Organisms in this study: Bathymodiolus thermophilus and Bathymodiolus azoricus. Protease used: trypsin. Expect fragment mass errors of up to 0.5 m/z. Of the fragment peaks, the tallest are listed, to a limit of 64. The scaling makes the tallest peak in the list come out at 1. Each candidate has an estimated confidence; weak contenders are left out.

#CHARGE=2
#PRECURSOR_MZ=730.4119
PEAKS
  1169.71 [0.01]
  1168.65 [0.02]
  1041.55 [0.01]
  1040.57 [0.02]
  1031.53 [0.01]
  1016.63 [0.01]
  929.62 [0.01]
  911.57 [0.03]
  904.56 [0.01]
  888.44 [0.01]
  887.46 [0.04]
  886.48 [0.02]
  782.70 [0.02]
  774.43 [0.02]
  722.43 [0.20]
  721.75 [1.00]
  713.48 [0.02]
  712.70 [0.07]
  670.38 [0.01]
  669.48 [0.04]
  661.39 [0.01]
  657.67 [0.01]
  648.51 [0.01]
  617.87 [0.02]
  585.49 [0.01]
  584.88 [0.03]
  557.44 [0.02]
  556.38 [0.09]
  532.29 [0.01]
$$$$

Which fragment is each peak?
556.38 y5; 669.48 y6 +L; 911.57 y8 +EI; 1040.57 y9 +E; 886.48 b7-H2O; 887.46 b7-NH3; 721.75 parent-H2O++; 557.44 y5 isotope; 670.38 y6 isotope; 888.44 b7-NH3 isotope; 1041.55 y9 isotope

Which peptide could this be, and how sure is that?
{"QYKEEILPALQK": "99%"}

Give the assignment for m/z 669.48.
The signal at m/z 669.48 is annotated y6: the last 6 residues (LPALQK), charge 1+.

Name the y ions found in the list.
y5, y6, y8 and y9.

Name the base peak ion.
The ion parent-H2O++ gives the peak at m/z 721.75; it corresponds to the whole peptide after loss of water.